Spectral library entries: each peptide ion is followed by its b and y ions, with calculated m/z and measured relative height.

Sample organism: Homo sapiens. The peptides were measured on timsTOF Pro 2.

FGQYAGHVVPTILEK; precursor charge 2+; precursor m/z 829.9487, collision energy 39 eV
276.155   386 y2+,
389.239   1000 y3+,
496.219   824 b4+,
502.324   92 y4+,
567.256   101 b5+,
624.278   395 b6+,
700.424   714 y6+,
761.337   454 b7+,
799.492   302 y7+,
860.405   235 b8+,
898.561   92 y8+,
959.473   101 b9+,
1035.620   546 y9+,
1092.641   403 y10+,
1157.574   210 b11+,
1163.678   328 y11+,
1270.658   437 b12+,
1326.742   177 y12+

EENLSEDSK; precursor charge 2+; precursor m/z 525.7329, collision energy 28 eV
234.145   413 y2+,
478.214   761 y4+,
486.219   707 b4+,
565.246   902 y5+,
678.330   272 y6+,
792.373   1000 y7+,
921.416   283 y8+

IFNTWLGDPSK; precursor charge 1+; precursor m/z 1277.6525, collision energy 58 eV
331.198   1000 y3+,
375.203   200 b3+,
446.225   256 y4+,
503.246   720 y5+,
616.330   328 y6+,
662.330   224 b5+,
775.414   536 b6+,
802.409   512 y7+,
832.435   184 b7+,
947.462   400 b8+,
1164.568   80 y10+

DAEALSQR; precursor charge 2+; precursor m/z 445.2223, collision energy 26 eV
303.178   165 y2+,
316.114   205 b3+,
387.151   147 b4+,
390.210   396 y3+,
500.235   157 b5+,
503.294   1000 y4+,
574.331   833 y5+,
703.373   791 y6+,
715.326   21 b7+,
774.410   123 y7+

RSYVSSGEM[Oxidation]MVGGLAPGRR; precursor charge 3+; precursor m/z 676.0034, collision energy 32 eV
485.294   354 y4+,
506.272   671 b4+,
507.287   304 y10++,
556.331   671 y5+,
572.742   810 b10++,
580.805   1000 y11++,
717.353   696 y14++,
771.358   532 b15++,
783.458   684 y8+,
866.400   304 b8+,
935.451   734 y18++,
1013.436   405 b9+

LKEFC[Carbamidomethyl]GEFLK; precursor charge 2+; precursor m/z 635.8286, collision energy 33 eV
260.197   748 y2+,
407.265   748 y3+,
536.308   408 y4+,
735.349   466 b6+,
753.360   573 y6+,
864.392   592 b7+,
900.428   456 y7+,
1011.460   1000 b8+,
1124.544   728 b9+

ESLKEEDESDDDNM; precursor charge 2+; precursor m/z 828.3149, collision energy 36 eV
264.101   634 y2+,
330.166   420 b3+,
458.261   438 b4+,
494.155   661 y4+,
587.304   357 b5+,
609.182   634 y5+,
696.214   919 y6+,
716.346   1000 b6+,
825.257   518 y7+,
831.373   420 b7+,
940.284   696 y8+,
960.416   634 b8+,
1047.448   312 b9+,
1069.326   286 y9+,
1162.475   455 b10+,
1198.369   473 y10+,
1277.502   303 b11+,
1326.464   527 y11+,
1392.529   98 b12+,
1506.571   286 b13+

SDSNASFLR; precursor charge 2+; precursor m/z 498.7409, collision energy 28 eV
288.203   166 y2+,
404.141   169 b4+,
435.271   613 y3+,
475.178   160 b5+,
522.303   604 y4+,
562.210   29 b6+,
593.341   1000 y5+,
707.383   250 y6+,
794.416   689 y7+,
822.363   105 b8+,
909.442   140 y8+

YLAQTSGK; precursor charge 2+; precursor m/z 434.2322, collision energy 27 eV
204.134   207 y2+,
277.155   40 b2+,
291.166   77 y3+,
348.192   127 b3+,
392.214   160 y4+,
520.273   37 y5+,
591.310   1000 y6+,
704.394   357 y7+